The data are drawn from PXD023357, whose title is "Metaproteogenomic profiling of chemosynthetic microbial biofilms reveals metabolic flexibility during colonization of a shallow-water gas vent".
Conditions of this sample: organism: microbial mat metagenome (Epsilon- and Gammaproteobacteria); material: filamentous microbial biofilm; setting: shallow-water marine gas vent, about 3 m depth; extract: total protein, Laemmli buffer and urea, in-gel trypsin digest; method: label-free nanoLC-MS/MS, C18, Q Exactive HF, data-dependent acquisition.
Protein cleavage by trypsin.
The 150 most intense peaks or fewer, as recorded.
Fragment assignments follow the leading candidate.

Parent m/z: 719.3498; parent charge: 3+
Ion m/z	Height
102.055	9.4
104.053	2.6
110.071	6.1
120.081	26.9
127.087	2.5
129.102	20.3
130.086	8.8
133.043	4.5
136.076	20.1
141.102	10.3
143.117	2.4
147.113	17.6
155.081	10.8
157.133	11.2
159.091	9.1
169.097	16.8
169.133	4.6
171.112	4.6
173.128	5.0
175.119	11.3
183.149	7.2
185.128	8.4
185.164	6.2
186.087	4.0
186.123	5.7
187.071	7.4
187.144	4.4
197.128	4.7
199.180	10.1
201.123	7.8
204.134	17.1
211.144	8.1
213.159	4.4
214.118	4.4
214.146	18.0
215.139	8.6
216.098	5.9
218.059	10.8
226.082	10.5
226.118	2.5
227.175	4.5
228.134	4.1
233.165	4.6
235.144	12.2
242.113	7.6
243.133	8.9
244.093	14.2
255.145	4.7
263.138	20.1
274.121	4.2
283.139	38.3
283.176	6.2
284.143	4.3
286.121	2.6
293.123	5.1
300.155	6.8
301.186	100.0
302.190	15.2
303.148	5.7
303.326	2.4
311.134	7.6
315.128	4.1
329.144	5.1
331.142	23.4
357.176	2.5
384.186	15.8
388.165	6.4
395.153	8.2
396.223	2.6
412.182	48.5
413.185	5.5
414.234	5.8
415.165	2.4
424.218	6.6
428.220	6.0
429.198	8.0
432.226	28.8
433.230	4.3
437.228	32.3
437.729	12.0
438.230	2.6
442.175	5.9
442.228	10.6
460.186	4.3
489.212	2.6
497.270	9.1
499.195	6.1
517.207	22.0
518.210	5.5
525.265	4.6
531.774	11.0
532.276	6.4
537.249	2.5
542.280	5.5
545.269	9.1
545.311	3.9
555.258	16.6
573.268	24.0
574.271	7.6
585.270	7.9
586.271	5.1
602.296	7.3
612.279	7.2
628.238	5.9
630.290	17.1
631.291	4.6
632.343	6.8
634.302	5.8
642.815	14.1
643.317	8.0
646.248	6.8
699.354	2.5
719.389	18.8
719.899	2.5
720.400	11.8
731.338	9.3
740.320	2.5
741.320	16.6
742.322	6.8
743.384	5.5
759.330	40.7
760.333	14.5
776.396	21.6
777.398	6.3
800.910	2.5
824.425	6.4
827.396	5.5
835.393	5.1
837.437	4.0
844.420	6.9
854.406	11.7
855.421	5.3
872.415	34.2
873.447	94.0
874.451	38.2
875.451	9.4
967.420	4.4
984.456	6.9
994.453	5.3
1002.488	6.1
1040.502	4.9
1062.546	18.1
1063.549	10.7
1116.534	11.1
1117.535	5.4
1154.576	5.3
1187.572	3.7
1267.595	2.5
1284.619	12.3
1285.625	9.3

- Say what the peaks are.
  301.19 y3
873.45 y9
412.18 internal PANE
759.33 b7
283.14 internal PAN
874.45 y9 13C
872.42 b8
437.23 y9++
432.23 y4
573.27 internal PGSSIM
331.14 b3
517.21 b5
776.40 y8
129.10 y1-H2O
147.11 y1
204.13 y2
630.29 b6
169.10 internal PA
741.32 b7-H2O
302.19 y3 13C
760.33 b7 13C
244.09 internal NE
642.82 y13++
1284.62 y13
437.73 y9++ 13C
854.41 b8-H2O
1116.53 y11
218.06 b2
155.08 internal PG
442.23 internal PGSSI
226.08 internal NE-H2O
141.10 internal PA-CO
875.45 y9 13C2
102.06 immonium E
1285.63 y13 13C
731.34 a7
243.13 internal EI
130.09 y1-NH3
215.14 internal EI-CO
211.14 internal IP
643.32 y13++ 13C
429.20 internal GEIE
201.12 internal SI
574.27 internal PGSSIM 13C
242.11 internal PGS
187.07 internal GE
602.30 a6
183.15 internal IP-CO
612.28 b6-H2O
844.42 a8
742.32 b7-H2O 13C
300.16 internal LGE
632.34 y6
388.17 b4
777.40 y8 13C
283.18 y3-H2O
499.20 b5-H2O
1002.49 y10
428.22 y9-H2O++
216.10 internal NE-CO
634.30 y13-NH3++
303.15 a3
186.12 y2-H2O
413.19 internal PANE 13C
518.21 b5 13C
1117.54 y11 13C
329.14 internal PGSS
173.13 internal SI-CO
1040.50 b10
171.11 internal GL
631.29 b6 13C
133.04 a1
284.14 internal PAN 13C
433.23 y4 13C
315.13 internal ANE
228.13 internal GLG
186.09 internal AN
545.31 y5
1187.57 y12
104.05 immonium M
438.23 y9++ 13C2
286.12 internal MPG
396.22 internal IPAN
489.21 a5
1267.60 y13-NH3
127.09 internal PG-CO
699.35 y14++
357.18 internal GLGE
143.12 internal GL-CO

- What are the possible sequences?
  - C[Carbamidomethyl]GLGEIEIPANEPGSSIMPGK, 0.99

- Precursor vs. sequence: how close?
  Expected m/z 719.3503; deviation -0.6 ppm.

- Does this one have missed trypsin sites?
  No.

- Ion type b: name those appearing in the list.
  b2, b3, b4, b5, b6, b7, b8 and b10.

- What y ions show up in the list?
  y1, y2, y3, y4, y5, y6, y8, y9, y10, y11, y12, y13 and y14.